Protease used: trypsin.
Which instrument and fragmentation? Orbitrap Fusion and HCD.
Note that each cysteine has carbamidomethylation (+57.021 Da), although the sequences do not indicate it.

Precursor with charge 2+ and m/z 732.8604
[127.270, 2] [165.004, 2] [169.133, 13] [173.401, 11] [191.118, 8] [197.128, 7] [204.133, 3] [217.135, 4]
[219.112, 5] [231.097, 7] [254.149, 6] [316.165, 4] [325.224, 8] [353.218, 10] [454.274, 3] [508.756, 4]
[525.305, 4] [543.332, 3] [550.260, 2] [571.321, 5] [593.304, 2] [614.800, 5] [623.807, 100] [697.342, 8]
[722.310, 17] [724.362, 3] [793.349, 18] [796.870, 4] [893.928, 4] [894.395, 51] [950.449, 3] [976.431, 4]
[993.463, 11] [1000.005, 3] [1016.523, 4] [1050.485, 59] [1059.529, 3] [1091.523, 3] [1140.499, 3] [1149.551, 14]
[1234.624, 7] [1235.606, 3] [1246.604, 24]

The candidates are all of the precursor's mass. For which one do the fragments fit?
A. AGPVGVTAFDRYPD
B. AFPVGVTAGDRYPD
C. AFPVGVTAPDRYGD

B (AFPVGVTAGDRYPD).

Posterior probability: 0.99
What each peak is:
* 231.10 = y2
* 550.26 = y4
* 722.31 = y6
* 793.35 = y7
* 894.40 = y8
* 993.46 = y9
* 1050.49 = y10
* 1149.55 = y11
* 1246.60 = y12
* 623.81 = y12++
* 697.34 = y13++
* 219.11 = b2
* 316.17 = b3
* 571.32 = b6
* 1234.62 = b12
* 976.43 = y9-NH3
* 614.80 = y12-H2O++
* 191.12 = a2
* 543.33 = a6
* 169.13 = int PV-CO
* 197.13 = int PV
* 254.15 = int PVG
* 353.22 = int PVGV
* 525.31 = int PVGVTA